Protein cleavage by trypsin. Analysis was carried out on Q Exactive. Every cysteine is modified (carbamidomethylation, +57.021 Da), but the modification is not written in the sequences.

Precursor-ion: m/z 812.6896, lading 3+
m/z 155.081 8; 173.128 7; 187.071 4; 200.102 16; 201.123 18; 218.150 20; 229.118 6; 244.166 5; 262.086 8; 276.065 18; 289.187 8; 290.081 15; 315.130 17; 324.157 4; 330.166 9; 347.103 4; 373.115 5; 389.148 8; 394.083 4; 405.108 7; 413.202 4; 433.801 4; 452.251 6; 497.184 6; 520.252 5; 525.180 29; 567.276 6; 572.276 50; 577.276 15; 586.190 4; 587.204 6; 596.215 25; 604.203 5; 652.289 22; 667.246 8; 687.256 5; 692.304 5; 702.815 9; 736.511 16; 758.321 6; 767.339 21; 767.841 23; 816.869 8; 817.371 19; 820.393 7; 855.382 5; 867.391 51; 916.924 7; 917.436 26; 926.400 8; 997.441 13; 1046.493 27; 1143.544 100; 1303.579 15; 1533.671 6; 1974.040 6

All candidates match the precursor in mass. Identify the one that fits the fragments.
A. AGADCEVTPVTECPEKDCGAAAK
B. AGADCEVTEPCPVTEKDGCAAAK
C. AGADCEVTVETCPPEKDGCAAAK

It's C: AGADCEVTVETCPPEKDGCAAAK. Ion types: b and y; matched: 12 for A, 12 for B and 20 for C.

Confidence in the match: 0.99
Peaks accounted for: {"218.150": "y2", "289.187": "y3", "520.252": "y5", "577.276": "y6", "692.304": "y7", "820.393": "y8", "1046.493": "y10", "1143.544": "y11", "572.276": "y11^2+", "1303.579": "y12", "652.289": "y12^2+", "702.815": "y13^2+", "1533.671": "y14", "767.339": "y14^2+", "816.869": "y15^2+", "867.391": "y16^2+", "916.924": "y17^2+", "200.102": "b3", "315.130": "b4", "604.203": "b6", "201.123": "y2-NH3", "758.321": "y14-H2O^2+", "586.190": "b6-H2O", "187.071": "int. AD", "229.118": "int. EV", "262.086": "int. TC", "276.065": "int. DC", "290.081": "int. CE", "324.157": "int. PPE", "330.166": "int. EVT", "347.103": "int. ADC", "389.148": "int. CEV", "405.108": "int. DCE", "452.251": "int. PPEK", "567.276": "int. PPEKD", "767.841": "y14^2+ isotope"}